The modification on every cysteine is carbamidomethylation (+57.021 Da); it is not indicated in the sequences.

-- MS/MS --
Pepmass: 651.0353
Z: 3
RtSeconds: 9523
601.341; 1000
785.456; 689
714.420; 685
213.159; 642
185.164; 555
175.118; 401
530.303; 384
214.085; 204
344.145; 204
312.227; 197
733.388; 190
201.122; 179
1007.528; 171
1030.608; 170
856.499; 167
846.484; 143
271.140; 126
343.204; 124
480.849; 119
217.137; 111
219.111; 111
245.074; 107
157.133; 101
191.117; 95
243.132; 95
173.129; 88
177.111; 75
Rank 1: LVVIGQELDQAAIANQLR (highly likely)
Formula: C85H147N25O27; Error: -2.9 ppm; Intensity explained: 69%; Backbone bonds with an ion: 8 of 17; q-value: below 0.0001; Source protein: Zinc chaperone CobW (cobW, Q9HZQ2); Position in protein: 354-371; Species: Pseudomonas aeruginosa
Marked peaks:
y(1) 175.118
a(2) 185.164
b(2) 213.159
int EL 243.132
int QAA 271.140
b(3) 312.227
y(4) 530.303
y(5) 601.341
y(6) 714.420
y(7) 785.456
y(8) 856.499

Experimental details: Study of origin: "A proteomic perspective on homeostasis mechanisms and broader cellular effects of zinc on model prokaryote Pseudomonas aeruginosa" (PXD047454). The sample is from Pseudomonas aeruginosa PAO1. Sample details: material: cells; medium: M9 minimal medium; time: 16 h (mid-log phase). Proteins were subjected to digestion with trypsin. The instrument used was Q Exactive.